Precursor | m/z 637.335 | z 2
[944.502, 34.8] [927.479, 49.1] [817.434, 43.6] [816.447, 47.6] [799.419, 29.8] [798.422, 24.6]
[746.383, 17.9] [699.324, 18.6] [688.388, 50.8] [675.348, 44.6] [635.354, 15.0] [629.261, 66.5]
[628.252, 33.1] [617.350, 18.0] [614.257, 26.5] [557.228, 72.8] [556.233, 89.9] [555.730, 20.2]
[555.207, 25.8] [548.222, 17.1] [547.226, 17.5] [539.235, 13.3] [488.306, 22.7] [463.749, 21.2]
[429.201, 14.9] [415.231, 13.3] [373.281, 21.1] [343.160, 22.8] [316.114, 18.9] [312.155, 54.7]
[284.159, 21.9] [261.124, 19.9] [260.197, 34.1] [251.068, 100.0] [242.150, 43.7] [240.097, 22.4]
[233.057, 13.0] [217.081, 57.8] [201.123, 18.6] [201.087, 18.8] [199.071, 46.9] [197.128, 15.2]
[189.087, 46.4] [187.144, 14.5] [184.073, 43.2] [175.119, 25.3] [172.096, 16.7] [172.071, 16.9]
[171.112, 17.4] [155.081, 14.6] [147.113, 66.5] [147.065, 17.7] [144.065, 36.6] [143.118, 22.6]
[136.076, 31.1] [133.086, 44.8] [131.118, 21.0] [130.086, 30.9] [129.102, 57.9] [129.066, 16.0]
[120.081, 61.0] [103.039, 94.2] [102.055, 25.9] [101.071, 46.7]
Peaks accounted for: [(147.113, "y1"), (260.197, "y2"), (373.281, "y3"), (488.306, "y4"), (617.350, "y5"), (688.388, "y6"), (816.447, "y7"), (944.502, "y8"), (217.081, "b2"), (129.102, "y1-H2O"), (130.086, "y1-NH3"), (799.419, "y7-NH3"), (927.479, "y8-NH3"), (463.749, "y8-H2O^2+"), (199.071, "b2-H2O"), (312.155, "b3-H2O"), (189.087, "a2"), (316.114, "internal AED"), (429.201, "internal AEDL"), (101.071, "imm. Q"), (102.055, "imm. E")]
Candidate sequences:
1. DTLQQAEDLLK (99%)
Formula: C54H92N14O21; Theoretical neutral mass: 1272.6561 Da; Share of listed intensity explained: 37%; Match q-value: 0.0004; Protein: Uncharacterized protein (D9Q98_008424, A0A9D4YT24); Location: 110-120; Residues the ladder does not order: D1-T2

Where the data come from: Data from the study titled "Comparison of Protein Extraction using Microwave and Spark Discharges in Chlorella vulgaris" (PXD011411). The sample analysed here came from Chlorella vulgaris. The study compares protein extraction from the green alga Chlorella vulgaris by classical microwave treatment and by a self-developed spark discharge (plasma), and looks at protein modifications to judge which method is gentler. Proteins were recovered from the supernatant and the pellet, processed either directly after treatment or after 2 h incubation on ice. Recorded for this sample: material: whole cells; treatment: spark discharge; extract: pellet; time: directly processed. Proteins were digested with trypsin. For these measurements the instrument was Q Exactive and fragmentation was done by HCD.